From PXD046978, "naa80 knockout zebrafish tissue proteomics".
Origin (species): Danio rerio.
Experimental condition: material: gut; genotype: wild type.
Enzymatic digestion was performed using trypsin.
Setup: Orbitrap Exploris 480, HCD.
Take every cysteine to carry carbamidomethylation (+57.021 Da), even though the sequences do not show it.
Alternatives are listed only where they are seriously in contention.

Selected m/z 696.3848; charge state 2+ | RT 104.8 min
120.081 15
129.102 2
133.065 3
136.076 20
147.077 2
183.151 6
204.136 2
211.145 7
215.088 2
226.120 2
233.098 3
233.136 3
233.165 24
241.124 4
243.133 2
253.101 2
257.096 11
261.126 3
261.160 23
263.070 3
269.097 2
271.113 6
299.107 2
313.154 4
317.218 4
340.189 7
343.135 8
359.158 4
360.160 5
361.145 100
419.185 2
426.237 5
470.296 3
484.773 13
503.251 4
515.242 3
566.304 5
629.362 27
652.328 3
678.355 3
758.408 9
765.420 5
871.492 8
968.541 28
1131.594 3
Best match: LFYPLEPSQIGK
Match confidence: 99%
Chemical formula: C67H102N14O18; Precursor error: +3.9 ppm; Protein: D-dopachrome decarboxylase (ddt, Q6IQL4); Protein positions: 99-110; Measured neutral mass: 1390.755 Da; Termini: one end was not made by the enzyme
Fragment matches:
m/z 120.081: imm. F
m/z 129.102: y1-18
m/z 136.076: imm. Y
m/z 183.151: PL-28 internal
m/z 204.136: y2
m/z 211.145: PL internal
m/z 233.165: a2
m/z 243.133: LE internal
m/z 261.126: YP internal
m/z 261.160: b2
m/z 313.154: PSQ internal
m/z 317.218: y3
m/z 340.189: PLE internal
m/z 426.237: PSQI internal
m/z 484.773: y9^2
m/z 503.251: YPLE internal
m/z 566.304: y10^2
m/z 629.362: y6
m/z 652.328: PLEPSQ internal
m/z 758.408: y7
m/z 871.492: y8
m/z 968.541: y9
m/z 1131.594: y10